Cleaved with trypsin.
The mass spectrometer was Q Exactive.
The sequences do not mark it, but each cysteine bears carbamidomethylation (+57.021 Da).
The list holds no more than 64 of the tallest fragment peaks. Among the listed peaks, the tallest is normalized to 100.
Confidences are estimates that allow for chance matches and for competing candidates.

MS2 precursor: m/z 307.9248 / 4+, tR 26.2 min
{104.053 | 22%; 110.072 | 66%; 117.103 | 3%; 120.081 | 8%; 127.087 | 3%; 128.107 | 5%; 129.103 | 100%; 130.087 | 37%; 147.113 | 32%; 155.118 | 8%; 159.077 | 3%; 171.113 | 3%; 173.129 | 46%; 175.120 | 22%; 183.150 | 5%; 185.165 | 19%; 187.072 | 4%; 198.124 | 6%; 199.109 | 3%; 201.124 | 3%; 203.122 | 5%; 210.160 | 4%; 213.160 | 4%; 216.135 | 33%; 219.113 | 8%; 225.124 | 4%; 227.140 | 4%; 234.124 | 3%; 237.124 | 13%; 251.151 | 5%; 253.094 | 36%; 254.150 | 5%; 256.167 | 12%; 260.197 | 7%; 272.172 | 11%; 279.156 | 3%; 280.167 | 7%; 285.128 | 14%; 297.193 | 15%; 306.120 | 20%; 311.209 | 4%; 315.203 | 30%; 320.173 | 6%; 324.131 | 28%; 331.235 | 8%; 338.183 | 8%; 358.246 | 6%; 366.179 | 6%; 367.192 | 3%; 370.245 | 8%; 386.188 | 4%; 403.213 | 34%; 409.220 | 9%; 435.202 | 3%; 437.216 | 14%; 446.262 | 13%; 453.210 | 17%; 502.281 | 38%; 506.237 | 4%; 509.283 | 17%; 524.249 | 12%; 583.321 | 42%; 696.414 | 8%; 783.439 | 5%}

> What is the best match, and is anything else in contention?
SKVMSLHDAIK
P(correct): 99%

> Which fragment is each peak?
129.103 (y1-H2O), 110.072 (immonium H), 583.321 (y5), 130.087 (y1-NH3), 216.135 (b2), 147.113 (y1), 315.203 (b3), 324.131 (int(HDA)), 104.053 (immonium M), 453.210 (int(SLHD)), 297.193 (b3-H2O), 437.216 (int(LHDA)), 446.262 (y4), 338.183 (int(SLH)), 331.235 (y3), 260.197 (y2), 198.124 (b2-H2O), 320.173 (int(SLH-H2O)), 366.179 (int(LHD)), 783.439 (y7), 199.109 (b2-NH3)

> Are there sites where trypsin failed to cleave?
1 found, after K2.